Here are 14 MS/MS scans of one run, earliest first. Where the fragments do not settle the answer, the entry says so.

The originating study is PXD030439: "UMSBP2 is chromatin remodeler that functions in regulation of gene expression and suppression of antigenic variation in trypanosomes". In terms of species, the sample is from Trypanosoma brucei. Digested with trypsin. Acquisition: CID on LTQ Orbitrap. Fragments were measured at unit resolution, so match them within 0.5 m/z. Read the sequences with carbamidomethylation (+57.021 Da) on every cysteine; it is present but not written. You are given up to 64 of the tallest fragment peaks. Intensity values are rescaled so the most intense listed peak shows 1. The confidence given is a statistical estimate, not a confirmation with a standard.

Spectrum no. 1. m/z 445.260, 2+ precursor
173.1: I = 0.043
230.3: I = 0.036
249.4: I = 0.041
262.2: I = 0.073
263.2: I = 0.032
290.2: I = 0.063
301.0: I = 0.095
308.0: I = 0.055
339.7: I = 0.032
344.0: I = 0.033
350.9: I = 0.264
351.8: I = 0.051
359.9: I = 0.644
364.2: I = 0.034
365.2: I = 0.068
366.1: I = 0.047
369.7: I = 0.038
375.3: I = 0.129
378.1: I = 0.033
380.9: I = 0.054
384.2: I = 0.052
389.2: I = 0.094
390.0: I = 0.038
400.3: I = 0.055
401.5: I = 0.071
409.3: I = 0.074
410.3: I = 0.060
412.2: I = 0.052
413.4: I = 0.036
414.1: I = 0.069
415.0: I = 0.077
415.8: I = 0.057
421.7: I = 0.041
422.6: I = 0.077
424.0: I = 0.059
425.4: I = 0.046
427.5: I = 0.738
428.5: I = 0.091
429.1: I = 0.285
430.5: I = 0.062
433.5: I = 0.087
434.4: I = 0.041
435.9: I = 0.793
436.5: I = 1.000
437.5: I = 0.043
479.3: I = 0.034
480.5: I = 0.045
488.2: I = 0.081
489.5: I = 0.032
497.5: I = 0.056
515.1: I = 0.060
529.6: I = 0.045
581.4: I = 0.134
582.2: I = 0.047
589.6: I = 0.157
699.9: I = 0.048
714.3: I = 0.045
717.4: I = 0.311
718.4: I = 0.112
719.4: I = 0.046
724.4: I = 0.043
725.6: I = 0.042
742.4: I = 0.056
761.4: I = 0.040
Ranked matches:
1) ATGATIISR - 90%
Elemental formula: C37H68N12O13; Matched intensity: 29%; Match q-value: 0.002; Observed mass: 888.505 Da
Annotation: 262.2 (y2), 375.3 (y3), 488.2 (y4), 589.6 (y5), 717.4 (y7), 173.1 (b2), 301.0 (b4), 515.1 (b6), 384.2 (b5-H2O), 436.5 (precursor-H2O²⁺), 718.4 (y7 iso1)

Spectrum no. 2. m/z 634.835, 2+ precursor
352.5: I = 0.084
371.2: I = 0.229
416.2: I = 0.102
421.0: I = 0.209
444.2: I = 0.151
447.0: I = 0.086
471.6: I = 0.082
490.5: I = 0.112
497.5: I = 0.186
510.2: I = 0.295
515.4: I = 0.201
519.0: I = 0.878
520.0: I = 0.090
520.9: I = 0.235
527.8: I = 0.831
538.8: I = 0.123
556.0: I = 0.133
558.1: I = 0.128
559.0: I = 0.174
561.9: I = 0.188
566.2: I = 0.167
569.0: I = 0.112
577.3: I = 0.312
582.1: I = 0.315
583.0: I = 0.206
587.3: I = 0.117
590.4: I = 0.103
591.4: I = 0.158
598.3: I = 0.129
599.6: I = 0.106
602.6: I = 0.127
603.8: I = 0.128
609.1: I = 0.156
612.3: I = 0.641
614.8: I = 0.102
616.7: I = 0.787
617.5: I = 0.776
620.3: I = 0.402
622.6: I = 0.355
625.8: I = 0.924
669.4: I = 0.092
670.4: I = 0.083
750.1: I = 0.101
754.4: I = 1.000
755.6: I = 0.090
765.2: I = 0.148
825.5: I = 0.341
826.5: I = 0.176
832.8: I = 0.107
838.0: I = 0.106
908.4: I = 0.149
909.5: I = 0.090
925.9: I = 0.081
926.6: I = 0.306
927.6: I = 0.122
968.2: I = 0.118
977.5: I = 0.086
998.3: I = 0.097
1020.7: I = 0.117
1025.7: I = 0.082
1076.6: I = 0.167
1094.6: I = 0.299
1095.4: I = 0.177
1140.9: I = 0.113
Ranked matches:
1) TLQTADGPNPVR - 90%
Elemental formula: C53H89N17O19; Matched intensity: 41%; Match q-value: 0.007; Observed mass: 1267.655 Da
Annotation: 371.2 (y3), 582.1 (y5), 754.4 (y7), 825.5 (y8), 926.6 (y9), 527.8 (y10²⁺), 444.2 (b4), 515.4 (b5), 1094.6 (b11), 612.3 (b6-H2O), 669.4 (b7-H2O), 977.5 (b10-H2O), 1076.6 (b11-H2O), 625.8 (precursor-H2O²⁺), 826.5 (y8 iso1), 927.6 (y9 iso1), 1095.4 (b11 iso1)

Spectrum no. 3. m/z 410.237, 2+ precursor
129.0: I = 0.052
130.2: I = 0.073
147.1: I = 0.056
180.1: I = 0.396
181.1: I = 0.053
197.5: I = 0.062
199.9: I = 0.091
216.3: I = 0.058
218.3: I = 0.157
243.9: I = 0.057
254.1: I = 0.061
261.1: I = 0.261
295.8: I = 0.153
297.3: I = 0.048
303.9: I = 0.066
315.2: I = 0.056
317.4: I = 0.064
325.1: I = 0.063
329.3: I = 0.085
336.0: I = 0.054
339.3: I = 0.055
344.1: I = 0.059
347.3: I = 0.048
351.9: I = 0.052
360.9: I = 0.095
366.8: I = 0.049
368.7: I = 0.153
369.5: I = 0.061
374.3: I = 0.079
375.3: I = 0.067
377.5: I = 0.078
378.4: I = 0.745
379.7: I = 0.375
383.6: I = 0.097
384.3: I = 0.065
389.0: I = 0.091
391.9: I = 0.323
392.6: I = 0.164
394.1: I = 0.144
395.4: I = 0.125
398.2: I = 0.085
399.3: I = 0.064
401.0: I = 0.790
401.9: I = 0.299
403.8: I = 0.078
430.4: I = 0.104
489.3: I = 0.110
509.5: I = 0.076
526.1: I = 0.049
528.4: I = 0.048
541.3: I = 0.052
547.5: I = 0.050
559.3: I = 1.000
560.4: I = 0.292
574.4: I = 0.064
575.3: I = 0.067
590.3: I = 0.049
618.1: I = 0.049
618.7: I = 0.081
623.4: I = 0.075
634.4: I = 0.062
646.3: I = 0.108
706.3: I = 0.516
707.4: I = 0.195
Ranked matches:
1) IM[+15.9949]ELVAK - 95%
Elemental formula: C36H66N8O11S; Matched intensity: 38%; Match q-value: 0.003; Observed mass: 818.459 Da
Annotation: 147.1 (y1), 218.3 (y2), 430.4 (y4), 559.3 (y5), 706.3 (y6), 261.1 (b2), 130.2 (y1-NH3), 541.3 (y5-H2O), 401.0 (precursor-H2O²⁺), 560.4 (y5 iso1), 707.4 (y6 iso1)

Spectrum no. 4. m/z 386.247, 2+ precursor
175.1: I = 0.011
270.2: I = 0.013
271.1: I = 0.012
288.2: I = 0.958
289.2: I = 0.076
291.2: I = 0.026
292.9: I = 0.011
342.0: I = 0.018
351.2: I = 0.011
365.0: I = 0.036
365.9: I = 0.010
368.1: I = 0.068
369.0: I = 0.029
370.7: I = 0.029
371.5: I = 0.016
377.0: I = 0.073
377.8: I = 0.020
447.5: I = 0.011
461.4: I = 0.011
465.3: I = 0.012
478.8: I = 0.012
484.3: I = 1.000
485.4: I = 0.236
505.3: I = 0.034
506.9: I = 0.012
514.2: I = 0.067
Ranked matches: no reliable match
Observed mass: 770.479 Da

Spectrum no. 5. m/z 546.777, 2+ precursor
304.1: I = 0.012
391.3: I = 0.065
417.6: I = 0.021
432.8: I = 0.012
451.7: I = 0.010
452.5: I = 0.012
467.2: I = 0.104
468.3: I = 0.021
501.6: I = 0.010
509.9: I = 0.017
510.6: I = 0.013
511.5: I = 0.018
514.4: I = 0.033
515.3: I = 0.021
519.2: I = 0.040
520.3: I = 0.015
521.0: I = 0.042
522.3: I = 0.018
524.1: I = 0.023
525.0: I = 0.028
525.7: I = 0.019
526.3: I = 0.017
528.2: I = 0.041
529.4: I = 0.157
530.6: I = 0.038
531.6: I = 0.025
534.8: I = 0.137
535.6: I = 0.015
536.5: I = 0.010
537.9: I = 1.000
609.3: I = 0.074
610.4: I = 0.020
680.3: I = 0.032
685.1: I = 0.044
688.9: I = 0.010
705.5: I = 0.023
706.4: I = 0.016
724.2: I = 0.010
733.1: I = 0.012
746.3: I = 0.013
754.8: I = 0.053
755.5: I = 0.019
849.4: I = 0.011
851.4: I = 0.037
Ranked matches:
1) QLGNAAFSER - 95%
Elemental formula: C46H73N15O16; Matched intensity: 57%; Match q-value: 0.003; Observed mass: 1091.539 Da
Annotation: 391.3 (y3), 609.3 (y5), 680.3 (y6), 851.4 (y8), 467.2 (b5-NH3), 537.9 (precursor-H2O²⁺), 468.3 (b5-NH3 iso1), 610.4 (y5 iso1)

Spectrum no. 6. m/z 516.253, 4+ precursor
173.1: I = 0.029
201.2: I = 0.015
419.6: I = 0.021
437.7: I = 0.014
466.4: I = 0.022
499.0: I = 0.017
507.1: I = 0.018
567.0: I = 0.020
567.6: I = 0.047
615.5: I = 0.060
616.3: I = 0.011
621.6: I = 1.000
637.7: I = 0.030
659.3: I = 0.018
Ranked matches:
1) SLYLCDNKFHTEELHR - 65%
Observed mass: 2060.983 Da
Annotation: 567.0 (y13³⁺), 621.6 (y14³⁺), 201.2 (b2), 173.1 (a2)

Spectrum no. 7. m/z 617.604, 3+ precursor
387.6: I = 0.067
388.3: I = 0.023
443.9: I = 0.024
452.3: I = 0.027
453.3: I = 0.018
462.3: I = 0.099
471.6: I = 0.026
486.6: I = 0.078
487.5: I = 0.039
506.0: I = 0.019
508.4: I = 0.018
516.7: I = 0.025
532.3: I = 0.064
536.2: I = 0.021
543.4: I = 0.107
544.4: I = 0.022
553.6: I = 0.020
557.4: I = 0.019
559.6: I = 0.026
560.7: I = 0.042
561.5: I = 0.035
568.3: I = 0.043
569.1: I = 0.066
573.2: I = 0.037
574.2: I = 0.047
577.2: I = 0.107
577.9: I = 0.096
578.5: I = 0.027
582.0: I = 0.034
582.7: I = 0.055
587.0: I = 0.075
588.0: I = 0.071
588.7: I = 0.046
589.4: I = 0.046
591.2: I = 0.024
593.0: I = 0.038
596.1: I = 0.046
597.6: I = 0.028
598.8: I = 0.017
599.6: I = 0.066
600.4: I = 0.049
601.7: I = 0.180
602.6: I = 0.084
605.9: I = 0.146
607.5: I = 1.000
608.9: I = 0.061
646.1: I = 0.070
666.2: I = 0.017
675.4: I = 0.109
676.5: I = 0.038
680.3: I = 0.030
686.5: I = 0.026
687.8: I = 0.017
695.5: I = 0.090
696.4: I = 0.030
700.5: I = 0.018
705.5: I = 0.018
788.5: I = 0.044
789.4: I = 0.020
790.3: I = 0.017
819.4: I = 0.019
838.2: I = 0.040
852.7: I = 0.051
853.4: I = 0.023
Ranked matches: unassigned
Observed mass: 1849.790 Da

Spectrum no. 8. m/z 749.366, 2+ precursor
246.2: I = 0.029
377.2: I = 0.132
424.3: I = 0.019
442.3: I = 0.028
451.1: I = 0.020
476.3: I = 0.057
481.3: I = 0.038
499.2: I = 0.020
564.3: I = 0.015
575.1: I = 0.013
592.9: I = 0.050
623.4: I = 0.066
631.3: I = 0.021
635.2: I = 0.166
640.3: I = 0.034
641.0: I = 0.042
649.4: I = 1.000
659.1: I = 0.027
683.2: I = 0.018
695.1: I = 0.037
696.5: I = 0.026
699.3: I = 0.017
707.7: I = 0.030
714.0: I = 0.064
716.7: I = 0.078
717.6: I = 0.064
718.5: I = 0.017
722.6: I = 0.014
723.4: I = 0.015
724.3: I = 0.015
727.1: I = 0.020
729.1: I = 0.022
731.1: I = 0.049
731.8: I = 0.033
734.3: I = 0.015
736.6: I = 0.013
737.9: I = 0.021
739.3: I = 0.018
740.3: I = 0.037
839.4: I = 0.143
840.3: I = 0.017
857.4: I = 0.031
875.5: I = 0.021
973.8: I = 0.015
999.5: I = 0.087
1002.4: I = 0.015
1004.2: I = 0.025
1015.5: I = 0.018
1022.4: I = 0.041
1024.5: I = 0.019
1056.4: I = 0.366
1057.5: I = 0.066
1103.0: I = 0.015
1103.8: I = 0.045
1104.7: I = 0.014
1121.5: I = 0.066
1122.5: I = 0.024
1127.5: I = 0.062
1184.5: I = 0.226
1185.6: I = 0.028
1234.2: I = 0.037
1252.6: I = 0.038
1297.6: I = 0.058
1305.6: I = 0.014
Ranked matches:
1) TVLGAGCSEFVMAR - 99%
Elemental formula: C63H104N18O20S2; Matched intensity: 71%; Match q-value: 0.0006; Observed mass: 1496.717 Da
Annotation: 246.2 (y2), 377.2 (y3), 476.3 (y4), 623.4 (y5), 839.4 (y7), 999.5 (y8), 1056.4 (y9), 1127.5 (y10), 1184.5 (y11), 592.9 (y11²⁺), 1297.6 (y12), 649.4 (y12²⁺), 442.3 (b5), 499.2 (b6), 875.5 (b9), 1022.4 (b10), 1121.5 (b11), 1252.6 (b12), 424.3 (b5-H2O), 481.3 (b6-H2O), 857.4 (b9-H2O), 1305.6 (b13-H2O), 631.3 (a7), 840.3 (y7 iso1), 1057.5 (y9 iso1), 1122.5 (b11 iso1), 1185.6 (y11 iso1)

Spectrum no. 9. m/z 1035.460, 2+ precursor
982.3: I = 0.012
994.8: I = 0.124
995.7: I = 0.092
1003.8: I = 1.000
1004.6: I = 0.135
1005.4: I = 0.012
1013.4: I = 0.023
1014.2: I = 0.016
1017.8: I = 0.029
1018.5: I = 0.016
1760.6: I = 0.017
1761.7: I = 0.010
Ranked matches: not identified
Observed mass: 2068.905 Da

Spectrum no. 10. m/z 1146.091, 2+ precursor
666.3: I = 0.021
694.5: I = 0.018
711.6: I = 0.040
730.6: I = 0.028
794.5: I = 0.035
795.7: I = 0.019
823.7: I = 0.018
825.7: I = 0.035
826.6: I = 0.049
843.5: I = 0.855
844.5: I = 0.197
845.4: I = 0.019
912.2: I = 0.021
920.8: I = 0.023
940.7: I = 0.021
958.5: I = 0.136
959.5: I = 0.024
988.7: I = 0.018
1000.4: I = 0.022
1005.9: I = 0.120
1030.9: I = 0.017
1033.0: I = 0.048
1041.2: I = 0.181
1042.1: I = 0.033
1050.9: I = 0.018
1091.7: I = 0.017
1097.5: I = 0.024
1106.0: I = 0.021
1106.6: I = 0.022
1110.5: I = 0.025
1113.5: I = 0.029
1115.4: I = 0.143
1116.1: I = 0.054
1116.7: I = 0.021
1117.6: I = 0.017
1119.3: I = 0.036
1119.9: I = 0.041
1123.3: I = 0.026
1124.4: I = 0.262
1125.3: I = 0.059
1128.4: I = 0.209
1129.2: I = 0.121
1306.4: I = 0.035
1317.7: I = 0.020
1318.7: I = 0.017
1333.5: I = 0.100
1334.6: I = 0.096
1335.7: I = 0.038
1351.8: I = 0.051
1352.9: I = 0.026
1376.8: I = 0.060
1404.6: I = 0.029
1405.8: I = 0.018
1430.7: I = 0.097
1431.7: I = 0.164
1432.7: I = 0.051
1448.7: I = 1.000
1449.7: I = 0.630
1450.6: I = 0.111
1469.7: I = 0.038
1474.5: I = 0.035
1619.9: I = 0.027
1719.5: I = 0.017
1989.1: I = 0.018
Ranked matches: no reliable match
Observed mass: 2290.167 Da

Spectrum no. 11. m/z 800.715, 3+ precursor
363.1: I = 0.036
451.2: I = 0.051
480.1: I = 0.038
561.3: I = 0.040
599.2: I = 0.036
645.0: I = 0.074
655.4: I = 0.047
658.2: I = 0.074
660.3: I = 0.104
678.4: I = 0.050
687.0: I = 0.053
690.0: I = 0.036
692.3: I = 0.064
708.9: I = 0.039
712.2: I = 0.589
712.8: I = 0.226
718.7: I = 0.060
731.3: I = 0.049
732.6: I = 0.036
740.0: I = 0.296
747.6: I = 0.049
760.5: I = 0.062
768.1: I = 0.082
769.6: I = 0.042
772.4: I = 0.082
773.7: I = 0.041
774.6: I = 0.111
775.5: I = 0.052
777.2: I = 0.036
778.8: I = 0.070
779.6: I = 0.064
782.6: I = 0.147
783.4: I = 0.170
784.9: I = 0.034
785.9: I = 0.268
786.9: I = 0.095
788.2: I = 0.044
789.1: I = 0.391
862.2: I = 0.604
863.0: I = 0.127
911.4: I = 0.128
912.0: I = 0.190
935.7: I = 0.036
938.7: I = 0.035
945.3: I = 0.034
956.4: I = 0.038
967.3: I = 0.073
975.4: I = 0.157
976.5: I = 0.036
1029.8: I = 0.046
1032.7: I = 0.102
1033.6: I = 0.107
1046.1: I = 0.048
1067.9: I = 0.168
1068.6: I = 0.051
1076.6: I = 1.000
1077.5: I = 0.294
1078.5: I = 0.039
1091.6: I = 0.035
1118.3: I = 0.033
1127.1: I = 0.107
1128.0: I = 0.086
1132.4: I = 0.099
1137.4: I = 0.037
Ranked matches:
1) FTSDQVMIYNAVLDAHDSVM[+15.9949]K - 90%
2) FTSDQVM[+15.9949]IYNAVLDAHDSVMK - 5%
Same sequence; the site is what is uncertain.
Elemental formula: C104H162N26O35S2; Matched intensity: 41%; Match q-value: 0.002; Observed mass: 2399.123 Da
Annotation under the best match: 740.0 (y13²⁺), 862.2 (y15²⁺), 911.4 (y16²⁺), 975.4 (y17²⁺), 1076.6 (y19²⁺), 1127.1 (y20²⁺), 451.2 (b4), 678.4 (b6), 712.2 (y19-H2O³⁺), 561.3 (b5-H2O), 660.3 (b6-H2O)

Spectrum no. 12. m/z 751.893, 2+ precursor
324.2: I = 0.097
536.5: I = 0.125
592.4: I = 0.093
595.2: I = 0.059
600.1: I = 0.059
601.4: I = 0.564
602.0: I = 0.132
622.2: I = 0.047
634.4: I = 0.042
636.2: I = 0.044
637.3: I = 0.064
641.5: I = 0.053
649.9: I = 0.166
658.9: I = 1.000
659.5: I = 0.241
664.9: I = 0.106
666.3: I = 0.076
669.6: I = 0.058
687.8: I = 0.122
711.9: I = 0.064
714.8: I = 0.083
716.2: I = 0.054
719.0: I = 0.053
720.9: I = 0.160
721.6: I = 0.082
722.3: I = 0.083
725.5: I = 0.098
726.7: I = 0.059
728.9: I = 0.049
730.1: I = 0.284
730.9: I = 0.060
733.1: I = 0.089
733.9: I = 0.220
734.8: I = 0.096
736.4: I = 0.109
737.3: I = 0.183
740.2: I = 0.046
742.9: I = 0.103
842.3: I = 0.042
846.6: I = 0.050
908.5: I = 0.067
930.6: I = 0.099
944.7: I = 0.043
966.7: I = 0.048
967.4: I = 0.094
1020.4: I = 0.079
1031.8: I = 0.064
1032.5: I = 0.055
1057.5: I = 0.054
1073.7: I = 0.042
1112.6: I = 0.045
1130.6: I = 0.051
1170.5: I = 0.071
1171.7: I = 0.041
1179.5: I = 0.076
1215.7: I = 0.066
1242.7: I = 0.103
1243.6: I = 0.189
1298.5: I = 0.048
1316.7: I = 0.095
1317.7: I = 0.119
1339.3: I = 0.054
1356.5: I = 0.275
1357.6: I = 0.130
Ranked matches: no peptide assigned
Observed mass: 1501.771 Da

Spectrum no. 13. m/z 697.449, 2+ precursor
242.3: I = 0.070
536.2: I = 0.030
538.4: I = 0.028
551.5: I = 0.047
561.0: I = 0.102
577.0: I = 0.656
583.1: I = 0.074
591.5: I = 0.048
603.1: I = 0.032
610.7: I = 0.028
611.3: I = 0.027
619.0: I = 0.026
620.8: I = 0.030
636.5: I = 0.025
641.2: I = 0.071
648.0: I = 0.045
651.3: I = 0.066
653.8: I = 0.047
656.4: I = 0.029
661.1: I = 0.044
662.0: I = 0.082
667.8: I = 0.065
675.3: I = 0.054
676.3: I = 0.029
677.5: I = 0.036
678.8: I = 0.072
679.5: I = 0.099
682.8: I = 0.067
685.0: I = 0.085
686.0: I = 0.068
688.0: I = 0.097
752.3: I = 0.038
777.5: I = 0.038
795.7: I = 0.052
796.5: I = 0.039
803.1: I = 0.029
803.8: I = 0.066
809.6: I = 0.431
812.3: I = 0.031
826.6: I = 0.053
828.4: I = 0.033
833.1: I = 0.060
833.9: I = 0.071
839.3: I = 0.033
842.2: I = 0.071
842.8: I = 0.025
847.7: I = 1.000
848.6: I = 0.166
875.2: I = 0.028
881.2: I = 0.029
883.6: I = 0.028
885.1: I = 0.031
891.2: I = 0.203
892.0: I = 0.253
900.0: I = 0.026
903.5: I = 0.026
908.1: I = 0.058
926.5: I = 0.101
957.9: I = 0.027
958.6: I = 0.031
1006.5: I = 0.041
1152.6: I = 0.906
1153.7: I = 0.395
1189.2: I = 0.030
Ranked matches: no confident match
Observed mass: 1392.883 Da

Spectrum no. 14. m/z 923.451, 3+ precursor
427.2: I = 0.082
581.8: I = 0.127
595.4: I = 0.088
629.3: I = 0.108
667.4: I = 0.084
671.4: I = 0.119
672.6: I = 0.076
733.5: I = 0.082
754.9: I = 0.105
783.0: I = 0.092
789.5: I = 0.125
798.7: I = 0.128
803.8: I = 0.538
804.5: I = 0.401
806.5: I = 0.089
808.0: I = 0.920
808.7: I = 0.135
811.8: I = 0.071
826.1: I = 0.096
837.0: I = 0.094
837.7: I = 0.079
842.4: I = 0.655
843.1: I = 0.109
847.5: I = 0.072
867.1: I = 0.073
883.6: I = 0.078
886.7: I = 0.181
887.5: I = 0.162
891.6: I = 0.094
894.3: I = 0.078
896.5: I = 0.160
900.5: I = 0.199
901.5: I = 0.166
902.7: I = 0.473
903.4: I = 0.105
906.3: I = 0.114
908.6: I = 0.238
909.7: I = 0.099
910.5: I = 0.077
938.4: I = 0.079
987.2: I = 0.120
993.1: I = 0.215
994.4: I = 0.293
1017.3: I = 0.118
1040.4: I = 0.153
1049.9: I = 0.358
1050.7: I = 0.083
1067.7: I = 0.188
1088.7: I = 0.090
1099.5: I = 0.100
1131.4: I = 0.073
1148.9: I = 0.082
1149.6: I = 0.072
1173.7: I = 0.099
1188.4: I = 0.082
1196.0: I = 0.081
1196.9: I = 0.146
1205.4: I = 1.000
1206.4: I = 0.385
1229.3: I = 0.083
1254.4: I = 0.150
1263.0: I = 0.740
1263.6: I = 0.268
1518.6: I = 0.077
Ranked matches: no peptide assigned
Observed mass: 2767.331 Da